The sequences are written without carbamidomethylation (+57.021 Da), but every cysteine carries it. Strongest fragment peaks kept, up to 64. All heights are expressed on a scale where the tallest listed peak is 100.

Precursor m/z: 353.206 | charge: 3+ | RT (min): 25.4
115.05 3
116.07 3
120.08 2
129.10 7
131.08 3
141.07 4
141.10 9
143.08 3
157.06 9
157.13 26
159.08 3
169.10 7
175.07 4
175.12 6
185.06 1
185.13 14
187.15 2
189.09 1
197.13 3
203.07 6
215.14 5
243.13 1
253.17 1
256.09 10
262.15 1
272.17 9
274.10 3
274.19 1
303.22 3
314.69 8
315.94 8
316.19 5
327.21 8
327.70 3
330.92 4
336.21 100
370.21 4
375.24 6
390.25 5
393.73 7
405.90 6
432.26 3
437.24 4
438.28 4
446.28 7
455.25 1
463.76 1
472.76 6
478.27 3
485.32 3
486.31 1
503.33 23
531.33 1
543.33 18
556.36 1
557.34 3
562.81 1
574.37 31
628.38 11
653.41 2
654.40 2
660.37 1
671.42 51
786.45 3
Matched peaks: 129.10 -> y1-H2O, 131.08 -> AS-CO internal, 141.07 -> AS-H2O internal, 141.10 -> PA-CO internal, 157.13 -> a2, 159.08 -> AS internal, 169.10 -> PA internal, 175.07 -> SD-CO internal, 185.06 -> SD-H2O internal, 185.13 -> b2, 203.07 -> SD internal, 256.09 -> ASD-H2O internal, 274.10 -> ASD internal, 327.21 -> y6-H2O++, 327.70 -> y6-NH3++, 336.21 -> y6++, 390.25 -> y3, 393.73 -> y7++, 437.24 -> y8++, 438.28 -> PALR internal, 463.76 -> y9-H2O++, 472.76 -> y9++, 485.32 -> y4-H2O, 503.33 -> y4, 556.36 -> y5-H2O, 557.34 -> y5-NH3, 574.37 -> y5, 653.41 -> y6-H2O, 654.40 -> y6-NH3, 671.42 -> y6, 786.45 -> y7
Rank 1: LASDPALRSK
Conf.: firm, 98%
Lower-ranked matches: none found
Matched intensity: 71%; From protein: Bcl-2-like protein 12 (BCL2L12, Q9HB09); Species: Homo sapiens; Stretches of unproven order: R8-K10

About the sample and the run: Organism(s): Homo sapiens. enzyme=trypsin. Dissociation method: HCD.